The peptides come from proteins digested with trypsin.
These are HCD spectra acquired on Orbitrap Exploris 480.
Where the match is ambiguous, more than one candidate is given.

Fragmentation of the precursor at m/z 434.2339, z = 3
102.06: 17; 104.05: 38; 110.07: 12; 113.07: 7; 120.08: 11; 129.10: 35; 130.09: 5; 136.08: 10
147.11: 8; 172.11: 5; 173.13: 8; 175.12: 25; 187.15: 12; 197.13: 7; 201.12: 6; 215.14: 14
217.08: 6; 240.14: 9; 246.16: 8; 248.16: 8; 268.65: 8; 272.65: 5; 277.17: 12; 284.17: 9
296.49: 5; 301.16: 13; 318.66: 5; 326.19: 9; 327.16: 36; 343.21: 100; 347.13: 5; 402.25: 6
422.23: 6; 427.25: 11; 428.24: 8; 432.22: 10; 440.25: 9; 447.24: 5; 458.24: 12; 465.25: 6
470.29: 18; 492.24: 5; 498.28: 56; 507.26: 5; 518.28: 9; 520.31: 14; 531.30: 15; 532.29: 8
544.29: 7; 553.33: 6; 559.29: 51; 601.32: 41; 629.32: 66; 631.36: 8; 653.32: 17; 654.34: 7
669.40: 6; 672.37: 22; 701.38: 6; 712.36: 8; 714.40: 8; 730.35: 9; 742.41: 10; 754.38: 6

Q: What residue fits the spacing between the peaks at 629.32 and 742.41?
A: The distance between the peaks is 113.09, which fits the residue mass of leucine or isoleucine (L/I), 113.08.

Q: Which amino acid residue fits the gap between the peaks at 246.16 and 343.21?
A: It works out to 97.05, which fits proline (P) (residue mass 97.05).

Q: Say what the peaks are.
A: 175.12 y1, 246.16 y2, 343.21 y3, 172.11 y3++, 458.24 y4, 559.29 y5, 672.37 y6, 544.29 y10++, 427.25 b4, 498.28 b5, 629.32 b6, 742.41 b7, 422.23 b8++, 326.19 y3-NH3, 470.29 a5, 428.24 precursor-H2O+++, 187.15 internal-IT-CO, 197.13 internal-IT-H2O, 215.14 internal-IT, 217.08 internal-TD, 104.05 imm M

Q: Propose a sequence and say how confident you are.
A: GRVNAMITDPAR - confident

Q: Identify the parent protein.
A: Tryptophan--tRNA ligase (SAMN02745219_01995, A0A1M6HEV4, Desulfofundulus thermosubterraneus), residues 216 to 227.

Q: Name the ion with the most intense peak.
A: Assignment for m/z 343.21: y3, i.e. the last 3 residues (PAR), charge 1+.

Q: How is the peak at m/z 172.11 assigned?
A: m/z 172.11 is y3++: the last 3 residues (PAR), charge 2+.